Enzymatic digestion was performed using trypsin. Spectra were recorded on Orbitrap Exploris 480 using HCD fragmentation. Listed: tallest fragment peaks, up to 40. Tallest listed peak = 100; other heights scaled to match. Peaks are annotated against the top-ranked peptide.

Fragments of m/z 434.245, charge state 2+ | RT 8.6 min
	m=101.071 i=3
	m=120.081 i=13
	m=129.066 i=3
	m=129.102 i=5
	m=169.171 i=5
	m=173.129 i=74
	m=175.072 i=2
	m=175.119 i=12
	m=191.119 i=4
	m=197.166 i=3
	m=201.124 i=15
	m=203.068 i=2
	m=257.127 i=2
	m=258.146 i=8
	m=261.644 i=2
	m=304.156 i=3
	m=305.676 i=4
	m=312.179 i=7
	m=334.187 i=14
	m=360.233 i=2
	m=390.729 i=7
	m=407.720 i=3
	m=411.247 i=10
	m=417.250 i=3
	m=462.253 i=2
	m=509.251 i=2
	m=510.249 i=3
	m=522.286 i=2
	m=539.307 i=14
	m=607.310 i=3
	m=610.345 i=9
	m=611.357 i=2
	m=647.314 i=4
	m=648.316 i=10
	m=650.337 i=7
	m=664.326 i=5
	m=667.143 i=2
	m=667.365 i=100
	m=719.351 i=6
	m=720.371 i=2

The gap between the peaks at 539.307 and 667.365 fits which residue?
The spacing comes out at 128.058. That corresponds to glutamine (Q), residue mass 128.059.

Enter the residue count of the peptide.
8 residues long.

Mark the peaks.
101.071 imm Q, 129.066 GA internal, 173.129 a2, 175.119 y1, 201.124 b2, 261.644 y5-NH3^2, 334.187 y6^2, 390.729 y7^2, 539.307 y5, 650.337 y6-NH3, 667.365 y6

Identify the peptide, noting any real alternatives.
  SLQVHGAR (90%)

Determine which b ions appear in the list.
b2.

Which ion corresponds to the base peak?
The peak at m/z 667.365 is the ion y6, which here means the last 6 residues (QVHGAR), charge 1+.